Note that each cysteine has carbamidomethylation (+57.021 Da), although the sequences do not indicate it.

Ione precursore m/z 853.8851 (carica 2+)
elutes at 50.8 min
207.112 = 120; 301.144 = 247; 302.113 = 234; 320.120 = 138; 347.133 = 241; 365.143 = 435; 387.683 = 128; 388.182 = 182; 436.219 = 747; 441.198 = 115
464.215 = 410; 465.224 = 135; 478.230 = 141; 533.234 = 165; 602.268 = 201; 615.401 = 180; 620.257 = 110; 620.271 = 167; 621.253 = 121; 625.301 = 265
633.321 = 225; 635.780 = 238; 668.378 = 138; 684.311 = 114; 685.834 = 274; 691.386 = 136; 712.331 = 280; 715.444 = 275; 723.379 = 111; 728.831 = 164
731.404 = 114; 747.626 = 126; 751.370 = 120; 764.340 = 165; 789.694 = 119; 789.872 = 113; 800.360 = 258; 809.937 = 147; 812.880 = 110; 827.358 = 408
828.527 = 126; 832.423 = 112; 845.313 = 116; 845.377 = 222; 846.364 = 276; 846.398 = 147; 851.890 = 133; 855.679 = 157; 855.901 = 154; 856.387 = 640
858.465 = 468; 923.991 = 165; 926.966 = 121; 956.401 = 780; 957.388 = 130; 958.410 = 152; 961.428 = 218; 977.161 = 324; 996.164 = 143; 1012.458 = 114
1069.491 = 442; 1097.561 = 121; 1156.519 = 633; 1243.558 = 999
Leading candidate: YSNVSSIEDSFAMEK
P(correct): 99%
Formula: C73H111N17O28S; Precursor error: +3.0 ppm; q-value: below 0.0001; Organism: Homo sapiens; Observed mass: 1705.756 Da; Order taken from the database: Y1-S2, A12-K15
Interpreted peaks: b3-H2O = 347.133, b3 = 365.143, SNVS internal = 388.182, a4 = 436.219, b4 = 464.215, y4 = 478.230, b5-H2O = 533.234, b6-H2O = 620.271, b6-NH3 = 621.253, y5 = 625.301, y6 = 712.331, y13^2 = 728.831, b7 = 751.370, y7 = 827.358, prec-NH3^2 = 845.377, y8 = 956.401, y9 = 1069.491, y10 = 1156.519, y11 = 1243.558

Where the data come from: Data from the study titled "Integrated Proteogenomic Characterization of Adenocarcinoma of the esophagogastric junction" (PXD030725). Taxon: Homo sapiens. Sample details: material: esophagogastric junction tissue. The protein sample was treated with trypsin for digestion. Acquisition instrument: autoflex.